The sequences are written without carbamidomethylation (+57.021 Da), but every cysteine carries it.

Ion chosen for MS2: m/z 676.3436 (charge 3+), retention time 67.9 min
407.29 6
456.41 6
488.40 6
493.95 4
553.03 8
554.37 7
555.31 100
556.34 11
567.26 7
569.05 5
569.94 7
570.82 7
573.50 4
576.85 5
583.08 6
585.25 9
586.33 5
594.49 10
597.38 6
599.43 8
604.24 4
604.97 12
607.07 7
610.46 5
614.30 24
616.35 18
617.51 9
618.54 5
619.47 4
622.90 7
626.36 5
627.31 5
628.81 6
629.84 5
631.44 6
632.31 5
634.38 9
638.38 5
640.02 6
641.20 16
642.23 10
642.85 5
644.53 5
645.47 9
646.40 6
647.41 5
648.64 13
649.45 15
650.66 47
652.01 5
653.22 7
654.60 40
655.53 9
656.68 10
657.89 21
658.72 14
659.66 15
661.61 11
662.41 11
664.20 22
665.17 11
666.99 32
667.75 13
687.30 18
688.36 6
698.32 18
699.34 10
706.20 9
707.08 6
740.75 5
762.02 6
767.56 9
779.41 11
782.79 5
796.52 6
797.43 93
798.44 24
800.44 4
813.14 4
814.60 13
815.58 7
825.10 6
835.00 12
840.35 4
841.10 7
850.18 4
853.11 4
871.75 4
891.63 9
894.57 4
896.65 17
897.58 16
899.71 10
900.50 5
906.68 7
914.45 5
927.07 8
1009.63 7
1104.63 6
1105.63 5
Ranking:
#1 FSLDLHQQEEIAQEIAR: 99%
Chemical formula: C88H139N25O30
Calculated monoisotopic mass: 2026.0120 Da
Mass error: -1.5 ppm
Matched intensity: 13%
Backbone bonds with an ion: 8 of 16
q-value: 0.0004
Precursor neutral mass: 2026.009 Da
Order not shown by the fragments: F1-H6, Q7-E10
Peak annotations:
mz,ion
488.40,y4
614.30,b10^2
616.35,y5
617.51,y5 iso1
657.89,y11^2
687.30,y6
688.36,y6 iso1
706.20,b12^2
800.44,y7
835.00,b14^2
891.63,b15^2
927.07,b16^2

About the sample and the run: The protease used was trypsin. MS2 fragmentation method: CID. Fragment tolerance: 0.5 m/z.